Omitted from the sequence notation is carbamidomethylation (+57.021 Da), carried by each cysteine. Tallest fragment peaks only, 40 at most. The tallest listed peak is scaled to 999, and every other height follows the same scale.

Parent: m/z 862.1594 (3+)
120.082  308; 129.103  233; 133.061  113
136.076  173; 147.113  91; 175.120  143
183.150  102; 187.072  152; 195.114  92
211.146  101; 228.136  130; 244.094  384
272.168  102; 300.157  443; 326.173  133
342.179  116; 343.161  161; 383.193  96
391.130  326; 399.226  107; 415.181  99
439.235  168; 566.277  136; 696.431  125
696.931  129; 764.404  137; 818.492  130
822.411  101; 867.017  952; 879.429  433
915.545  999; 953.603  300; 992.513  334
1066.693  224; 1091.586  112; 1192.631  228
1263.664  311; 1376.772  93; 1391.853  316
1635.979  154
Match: GEIVQDLPPPFPLDLPMVLIKPR [99%]
Calculated monoisotopic mass: 2583.4499 Da | Precursor mass error: +2.5 ppm | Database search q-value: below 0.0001 | Protein match: 4-diphosphocytidyl-2-C-methyl-D-erythritol kinase, chloroplastic (ISPE, O81014) | Organism: Arabidopsis thaliana | Precursor neutral mass: 2583.456 Da | Order not fixed by the main ion series: G1-E2, Q5-L7, P10-F11, P12-D14, P16-P22
Explained peaks: 120.082 = F immonium, 175.120 = y1, 183.150 = int(LP-CO), 187.072 = b2, 195.114 = int(PP), 211.146 = int(LP), 228.136 = int(VQ), 244.094 = int(QD), 300.157 = b3, 326.173 = int(DLP), 343.161 = int(VQD), 399.226 = b4, 439.235 = int(PPPF), 696.431 = y12(2+), 696.931 = y12(2+)+i, 818.492 = y14(2+), 867.017 = y15(2+), 915.545 = y16(2+), 953.603 = y8, 1066.693 = y9, 1391.853 = y12, 1635.979 = y14

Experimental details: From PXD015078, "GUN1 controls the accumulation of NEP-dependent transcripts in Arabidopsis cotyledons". Source species: Arabidopsis thaliana. Conditions of this sample: strain: Col-0; genotype: wild type; material: seedlings (cotyledons); treatment: none (no lincomycin); time: 6 days after sowing; extract: soluble protein fraction. The protease here was trypsin. Analysis was carried out on Q Exactive.